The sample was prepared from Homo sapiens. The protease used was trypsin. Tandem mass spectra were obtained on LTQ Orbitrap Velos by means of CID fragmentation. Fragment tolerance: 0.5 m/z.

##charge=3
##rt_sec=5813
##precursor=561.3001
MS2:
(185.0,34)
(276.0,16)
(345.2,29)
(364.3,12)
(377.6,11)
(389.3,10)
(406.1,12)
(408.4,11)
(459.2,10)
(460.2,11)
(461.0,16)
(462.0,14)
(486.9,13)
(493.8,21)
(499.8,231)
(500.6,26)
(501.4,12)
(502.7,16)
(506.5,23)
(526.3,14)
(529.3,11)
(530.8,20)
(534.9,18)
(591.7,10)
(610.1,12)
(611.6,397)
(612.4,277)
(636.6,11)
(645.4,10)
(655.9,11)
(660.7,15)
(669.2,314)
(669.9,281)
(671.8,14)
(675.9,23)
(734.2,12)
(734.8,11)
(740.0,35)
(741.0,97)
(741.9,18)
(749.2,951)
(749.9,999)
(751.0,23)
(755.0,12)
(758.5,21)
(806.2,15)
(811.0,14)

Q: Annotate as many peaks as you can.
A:
m/z 506.5: y9++
m/z 611.6: y11++
m/z 669.2: y12++
m/z 749.2: y13++
m/z 499.8: y13+++
m/z 185.0: b2
m/z 345.2: b3

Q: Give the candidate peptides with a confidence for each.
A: ALC[+57.0215]DPLEEVR[+6.0201]EAAAK[+4.0251] (very high, 99%)

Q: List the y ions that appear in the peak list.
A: y9, y11, y12 and y13.

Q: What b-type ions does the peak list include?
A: b2 and b3.

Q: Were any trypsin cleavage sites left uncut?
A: Zero missed sites.